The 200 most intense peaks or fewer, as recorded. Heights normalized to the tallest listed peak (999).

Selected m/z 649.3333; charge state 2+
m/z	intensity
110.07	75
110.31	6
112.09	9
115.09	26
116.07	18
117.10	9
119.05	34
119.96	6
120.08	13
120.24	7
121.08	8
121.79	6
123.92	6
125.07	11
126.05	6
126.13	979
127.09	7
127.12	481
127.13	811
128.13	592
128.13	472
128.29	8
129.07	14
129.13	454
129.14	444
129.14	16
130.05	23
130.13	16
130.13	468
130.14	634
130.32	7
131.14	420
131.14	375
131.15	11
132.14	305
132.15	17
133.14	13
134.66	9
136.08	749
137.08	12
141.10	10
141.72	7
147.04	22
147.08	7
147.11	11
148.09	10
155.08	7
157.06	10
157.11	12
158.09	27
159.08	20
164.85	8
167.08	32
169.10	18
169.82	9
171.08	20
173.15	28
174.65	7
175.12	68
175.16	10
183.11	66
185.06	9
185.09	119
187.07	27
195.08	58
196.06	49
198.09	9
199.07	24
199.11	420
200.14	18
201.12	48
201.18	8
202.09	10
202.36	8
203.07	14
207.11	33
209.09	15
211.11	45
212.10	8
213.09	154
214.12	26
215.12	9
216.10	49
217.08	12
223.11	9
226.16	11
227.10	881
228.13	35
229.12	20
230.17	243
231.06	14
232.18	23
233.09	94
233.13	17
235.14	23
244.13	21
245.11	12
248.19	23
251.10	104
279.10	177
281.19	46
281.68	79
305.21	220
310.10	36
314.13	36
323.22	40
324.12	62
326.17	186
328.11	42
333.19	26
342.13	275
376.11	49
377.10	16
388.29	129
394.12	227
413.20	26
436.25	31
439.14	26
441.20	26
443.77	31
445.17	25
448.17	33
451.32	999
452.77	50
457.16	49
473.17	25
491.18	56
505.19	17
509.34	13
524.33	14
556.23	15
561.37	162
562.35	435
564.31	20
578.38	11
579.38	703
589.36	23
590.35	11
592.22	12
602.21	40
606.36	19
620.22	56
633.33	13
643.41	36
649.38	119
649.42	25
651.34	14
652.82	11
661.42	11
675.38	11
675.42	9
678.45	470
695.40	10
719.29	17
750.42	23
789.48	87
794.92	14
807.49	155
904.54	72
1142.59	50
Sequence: YDDPEVQK(tmtpro)
Estimated confidence: 99%
Next best: n/a
Modified residues: a TMTpro tag on K8
Theoretical neutral mass: 1296.6522 Da
Error: -0.1 ppm
Bonds covered: 6 of 7
Species: Mus musculus
Order not fixed by the main ion series: Y1-D2
Fragment ions: 126.13: reporter | 127.12: reporter | 127.13: reporter | 128.13: reporter | 128.13: reporter | 129.13: reporter | 129.14: reporter | 129.14: reporter | 130.13: reporter | 130.13: reporter | 130.14: reporter | 131.14: reporter | 131.14: reporter | 131.15: reporter | 132.14: reporter | 132.15: reporter | 133.14: reporter | 136.08: imm(Y) | 137.08: imm(Y) isotope | 185.09: DP-CO internal | 199.11: PE-CO internal | 200.14: VQ-CO internal | 201.12: EV-CO internal | 203.07: DD-CO internal | 209.09: PE-H2O internal | 211.11: EV-H2O internal | 213.09: DP internal | 227.10: PE internal | 228.13: VQ internal | 229.12: EV internal | 231.06: DD internal | 251.10: a2 | 279.10: b2 | 305.21: whole tag | 324.12: DPE-H2O internal | 326.17: PEV internal | 328.11: DDP internal | 342.13: DPE internal | 376.11: b3-H2O | 394.12: b3 | 441.20: DPEV internal | 443.77: y5-H2O++ | 451.32: y1 | 452.77: y5++ | 457.16: DDPE internal | 473.17: b4-H2O | 491.18: b4 | 561.37: y2-H2O | 562.35: y2-NH3 | 579.38: y2 | 592.22: a5 | 602.21: b5-H2O | 620.22: b5 | 661.42: y3-NH3 | 678.45: y3 | 719.29: b6 | 789.48: y4-H2O | 807.49: y4 | 904.54: y5

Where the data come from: Taxonomy: Mus musculus. Conditions of this sample: material: chondrocytes; extract: total protein (unenriched); fraction: 05. The enzyme used for digestion was trypsin. Run on Orbitrap Fusion Lumos.